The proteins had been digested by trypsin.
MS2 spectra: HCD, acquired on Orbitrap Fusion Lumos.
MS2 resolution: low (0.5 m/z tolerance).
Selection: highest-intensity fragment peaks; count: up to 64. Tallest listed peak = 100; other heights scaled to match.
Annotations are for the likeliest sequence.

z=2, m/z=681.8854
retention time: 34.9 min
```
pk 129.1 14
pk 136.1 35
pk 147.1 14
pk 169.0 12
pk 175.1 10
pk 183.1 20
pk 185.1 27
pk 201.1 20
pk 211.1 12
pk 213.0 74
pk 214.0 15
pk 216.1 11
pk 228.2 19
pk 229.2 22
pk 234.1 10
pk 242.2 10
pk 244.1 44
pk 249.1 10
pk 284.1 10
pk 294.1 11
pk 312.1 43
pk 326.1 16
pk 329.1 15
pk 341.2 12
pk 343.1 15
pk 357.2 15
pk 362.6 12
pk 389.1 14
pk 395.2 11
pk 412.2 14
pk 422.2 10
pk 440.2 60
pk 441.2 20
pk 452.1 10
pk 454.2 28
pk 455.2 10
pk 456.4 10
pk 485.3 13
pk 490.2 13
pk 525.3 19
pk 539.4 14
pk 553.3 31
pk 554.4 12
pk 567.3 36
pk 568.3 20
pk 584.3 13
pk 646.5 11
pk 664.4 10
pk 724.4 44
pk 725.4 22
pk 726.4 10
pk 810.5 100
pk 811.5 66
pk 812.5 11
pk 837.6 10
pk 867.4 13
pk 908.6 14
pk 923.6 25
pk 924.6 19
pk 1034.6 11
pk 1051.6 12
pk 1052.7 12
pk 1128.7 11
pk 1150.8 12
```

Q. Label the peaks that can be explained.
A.
- 147.1: y1 +K
- 244.1: y2 +P
- 357.2: y3 +L
- 485.3: y4 +Q
- 584.3: y5 +V
- 810.5: y7 +PE
- 923.6: y8 +L
- 1051.6: y9 +Q
- 1150.8: y10 +V
- 213.0: b2 +PD
- 312.1: b3 +V
- 440.2: b4 +Q
- 553.3: b5 +L
- 129.1: y1-H2O
- 294.1: b3-H2O
- 422.2: b4-H2O
- 185.1: a2
- 284.1: a3
- 412.2: a4
- 525.3: a5
- 567.3: y5-NH3 or y10-H2O(2+)
- 441.2: b4 M+1
- 554.4: b5 M+1
- 811.5: y7 M+1
- 924.6: y8 M+1

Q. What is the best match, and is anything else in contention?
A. PDVQLPEVQLPK (prob. 99%)

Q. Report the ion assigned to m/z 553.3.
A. Ion b5 is the peak at m/z 553.3: the first 5 residues (PDVQL), charge 1+.